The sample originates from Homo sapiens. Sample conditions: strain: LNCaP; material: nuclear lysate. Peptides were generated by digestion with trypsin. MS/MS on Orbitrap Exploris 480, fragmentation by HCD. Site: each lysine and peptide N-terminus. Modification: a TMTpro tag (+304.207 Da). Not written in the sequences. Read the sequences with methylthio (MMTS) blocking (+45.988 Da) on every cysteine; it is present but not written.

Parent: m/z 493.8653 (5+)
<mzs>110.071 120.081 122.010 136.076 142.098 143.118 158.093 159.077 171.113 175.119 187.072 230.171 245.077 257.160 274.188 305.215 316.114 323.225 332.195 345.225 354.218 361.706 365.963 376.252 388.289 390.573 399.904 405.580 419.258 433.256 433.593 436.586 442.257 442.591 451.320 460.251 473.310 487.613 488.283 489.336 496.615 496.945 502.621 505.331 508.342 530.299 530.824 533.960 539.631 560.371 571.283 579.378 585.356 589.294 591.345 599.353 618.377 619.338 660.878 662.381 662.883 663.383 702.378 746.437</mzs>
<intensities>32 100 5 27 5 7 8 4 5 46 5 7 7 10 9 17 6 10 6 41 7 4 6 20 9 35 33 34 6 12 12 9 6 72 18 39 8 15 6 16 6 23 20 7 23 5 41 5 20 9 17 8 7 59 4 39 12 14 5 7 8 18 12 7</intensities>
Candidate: AHKDHQYQFLEDAVR
Posterior probability: 0.99
Modifications: only the fixed ones
Molecular formula: C98[13C]14H171N27[15N]4O31
Monoisotopic mass: 2464.3108 Da
Error: -8.4 ppm
Bonds covered: 14 of 14
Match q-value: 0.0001
Source protein: Transcription intermediary factor 1-beta (TRIM28, Q13263)
Species: Homo sapiens
Neutral mass: 2464.290 Da
Termini: one end was not made by the enzyme
Order taken from the database: none
Annotation: y1 (175.119); y2 (274.188); y3 (345.225); y4 (460.251); y5 (589.294); y6 (702.378); b1 (376.252); b2++ (257.160); b3++ (473.310); b4++ (530.824); b4+++ (354.218); b5++ (599.353); b5+++ (399.904); b6++ (663.383); b6+++ (442.591); b7+++ (496.945); b8+++ (539.631); y1-NH3 (158.093); y5-H2O (571.283); int AV-CO (143.118); int DA-CO (159.077); int AV (171.113); int DA (187.072); int ED (245.077); int EDA (316.114); Imm-H (110.071); Imm-F (120.081); Imm-Y (136.076); tag ion (305.215)